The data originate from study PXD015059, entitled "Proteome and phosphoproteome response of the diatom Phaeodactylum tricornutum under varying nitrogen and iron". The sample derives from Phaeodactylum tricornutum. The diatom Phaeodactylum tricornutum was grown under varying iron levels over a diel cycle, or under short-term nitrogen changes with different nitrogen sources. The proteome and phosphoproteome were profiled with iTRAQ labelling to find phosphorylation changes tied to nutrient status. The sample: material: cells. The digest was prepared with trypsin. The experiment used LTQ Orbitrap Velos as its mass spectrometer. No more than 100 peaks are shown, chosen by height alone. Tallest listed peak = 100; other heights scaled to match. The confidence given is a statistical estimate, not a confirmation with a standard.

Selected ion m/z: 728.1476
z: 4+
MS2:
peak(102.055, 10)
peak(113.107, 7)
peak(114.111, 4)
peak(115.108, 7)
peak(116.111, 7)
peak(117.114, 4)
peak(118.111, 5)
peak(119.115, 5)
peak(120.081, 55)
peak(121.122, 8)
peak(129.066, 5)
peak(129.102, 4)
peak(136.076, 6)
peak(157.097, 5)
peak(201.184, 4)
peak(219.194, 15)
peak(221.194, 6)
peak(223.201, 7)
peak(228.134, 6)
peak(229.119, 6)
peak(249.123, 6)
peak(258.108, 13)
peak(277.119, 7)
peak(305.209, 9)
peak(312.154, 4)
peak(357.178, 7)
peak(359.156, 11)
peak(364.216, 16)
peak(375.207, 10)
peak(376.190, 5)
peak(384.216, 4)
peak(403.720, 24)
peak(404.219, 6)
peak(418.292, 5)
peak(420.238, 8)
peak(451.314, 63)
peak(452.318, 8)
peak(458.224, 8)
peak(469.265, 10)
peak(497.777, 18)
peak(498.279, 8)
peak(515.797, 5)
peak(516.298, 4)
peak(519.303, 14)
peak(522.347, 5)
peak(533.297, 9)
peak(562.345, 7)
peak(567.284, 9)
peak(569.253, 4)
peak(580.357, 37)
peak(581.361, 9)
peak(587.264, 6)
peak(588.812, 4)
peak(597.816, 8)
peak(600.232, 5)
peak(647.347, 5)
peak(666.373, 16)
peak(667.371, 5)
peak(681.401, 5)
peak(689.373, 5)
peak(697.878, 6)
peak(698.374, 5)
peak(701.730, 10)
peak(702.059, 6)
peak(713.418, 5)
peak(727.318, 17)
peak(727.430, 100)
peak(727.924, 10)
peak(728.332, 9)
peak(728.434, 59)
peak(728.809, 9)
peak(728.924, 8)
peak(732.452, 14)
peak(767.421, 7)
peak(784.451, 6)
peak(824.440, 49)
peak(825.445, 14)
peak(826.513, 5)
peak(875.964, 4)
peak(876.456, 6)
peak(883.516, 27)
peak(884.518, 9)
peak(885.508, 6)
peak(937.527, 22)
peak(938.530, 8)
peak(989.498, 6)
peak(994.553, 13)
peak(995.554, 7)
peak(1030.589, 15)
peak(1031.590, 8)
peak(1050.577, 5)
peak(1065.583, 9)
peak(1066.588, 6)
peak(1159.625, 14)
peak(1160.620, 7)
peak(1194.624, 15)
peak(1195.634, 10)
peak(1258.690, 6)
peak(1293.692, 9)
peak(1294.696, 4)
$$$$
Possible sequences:
  (itraq8)-DVFTGIGAEVTEQVEFGVFQ(deam)K(itraq8) [high, 99%]
PTMs: an iTRAQ 8-plex tag on the N-terminus, deamidation on Q20 and an iTRAQ 8-plex tag on K21 | Theoretical neutral mass: 2908.5320 Da | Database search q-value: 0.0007 | Residues the ladder does not order: T11-Q13, G17-V18
Assigned peaks: [(102.055, "E immonium"), (113.107, "reporter ion"), (114.111, "reporter ion"), (115.108, "reporter ion"), (116.111, "reporter ion"), (117.114, "reporter ion"), (118.111, "reporter ion"), (119.115, "reporter ion"), (121.122, "reporter ion"), (129.066, "internal GA"), (129.102, "internal GV-CO"), (157.097, "internal GV"), (228.134, "internal QV"), (229.119, "internal EV"), (249.123, "internal FT"), (258.108, "internal EQ"), (277.119, "internal EF"), (305.209, "whole tag"), (357.178, "internal EQV"), (359.156, "internal TEQ"), (364.216, "y3++"), (420.238, "b1+"), (451.314, "y1+"), (452.318, "y1+ isotope"), (458.224, "internal VTEQ"), (515.797, "y6++"), (516.298, "y6++ isotope"), (519.303, "b2+"), (562.345, "y2-H2O+"), (580.357, "y2+"), (581.361, "y2+ isotope"), (666.373, "b3+"), (667.371, "b3+ isotope"), (767.421, "b4+"), (824.440, "b5+"), (825.445, "b5+ isotope"), (883.516, "y5+"), (884.518, "y5+ isotope"), (937.527, "b6+"), (938.530, "b6+ isotope"), (994.553, "b7+"), (995.554, "b7+ isotope"), (1030.589, "y6+"), (1031.590, "y6+ isotope"), (1065.583, "b8+"), (1066.588, "b8+ isotope"), (1159.625, "y7+"), (1160.620, "y7+ isotope"), (1194.624, "b9+"), (1195.634, "b9+ isotope"), (1258.690, "y8+"), (1293.692, "b10+"), (1294.696, "b10+ isotope")]